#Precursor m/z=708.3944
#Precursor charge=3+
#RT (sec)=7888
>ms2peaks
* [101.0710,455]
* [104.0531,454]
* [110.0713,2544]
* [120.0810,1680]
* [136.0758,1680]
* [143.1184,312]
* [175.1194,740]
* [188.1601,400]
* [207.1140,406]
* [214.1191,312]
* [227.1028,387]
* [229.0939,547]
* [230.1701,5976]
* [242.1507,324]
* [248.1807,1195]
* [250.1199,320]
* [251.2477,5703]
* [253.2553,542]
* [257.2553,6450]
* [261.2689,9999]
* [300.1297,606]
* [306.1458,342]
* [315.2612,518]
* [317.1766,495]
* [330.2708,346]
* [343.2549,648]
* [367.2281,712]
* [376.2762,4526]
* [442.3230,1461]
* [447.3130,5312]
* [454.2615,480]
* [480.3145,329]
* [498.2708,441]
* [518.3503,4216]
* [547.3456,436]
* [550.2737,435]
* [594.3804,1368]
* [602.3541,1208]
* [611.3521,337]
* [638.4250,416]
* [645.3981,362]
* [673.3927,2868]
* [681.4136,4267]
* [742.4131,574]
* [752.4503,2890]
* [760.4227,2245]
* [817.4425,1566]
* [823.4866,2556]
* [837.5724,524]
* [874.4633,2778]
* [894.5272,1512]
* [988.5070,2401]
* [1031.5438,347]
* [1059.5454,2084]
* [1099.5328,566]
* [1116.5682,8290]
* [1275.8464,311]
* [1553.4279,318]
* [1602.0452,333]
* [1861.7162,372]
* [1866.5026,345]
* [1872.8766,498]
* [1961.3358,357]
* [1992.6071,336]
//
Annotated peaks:
376.28 → y1 +K[+229.1629]
447.31 → y2 +A
518.35 → y3 +A
681.41 → y4 +Y
752.45 → y5 +A
823.49 → y6 +A
894.53 → y7 +A
343.25 → b1 +[+229.1629]-I
442.32 → b2 +V
602.35 → b3 +C[+57.0215]
673.39 → b4 +A
760.42 → b5 +S
817.44 → b6 +G
874.46 → b7 +G
988.51 → b8 +N
1059.55 → b9 +A
1116.57 → b10 +G
742.41 → b5-H2O
1099.53 → b10-NH3
315.26 → a1
645.40 → a4
214.12 → internal AAA
229.09 → internal GGN
242.15 → internal AGL
300.13 → internal GGNA
306.15 → internal AAY
136.08 → Y immonium
230.17 → intact tag
Plausible peptides:
#1 [+229.1629]-IVC[+57.0215]ASGGNAGLAAAYAAK[+229.1629] (0.99)
Elemental formula: C87[13C]8H157N23[15N]2O27S
Theoretical neutral mass: 2122.1611 Da
Error: +0.1 ppm
Cleavages seen: 17 of 17
Measured neutral mass: 2122.161 Da
Order not fixed by the main ion series: none

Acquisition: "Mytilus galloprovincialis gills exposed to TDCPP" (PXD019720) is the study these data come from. The sample was sourced from Mytilus galloprovincialis. Sample details: run type: fraction series; material: gills; mixed conditions: control, solvent control (acetone) and TDCPP 10 µg/L at 7 and 28 days; extract: high pH reversed-phase peptide fraction; fraction: fraction 7. Digestion enzyme: trypsin. The peptides were measured on LTQ Orbitrap Elite.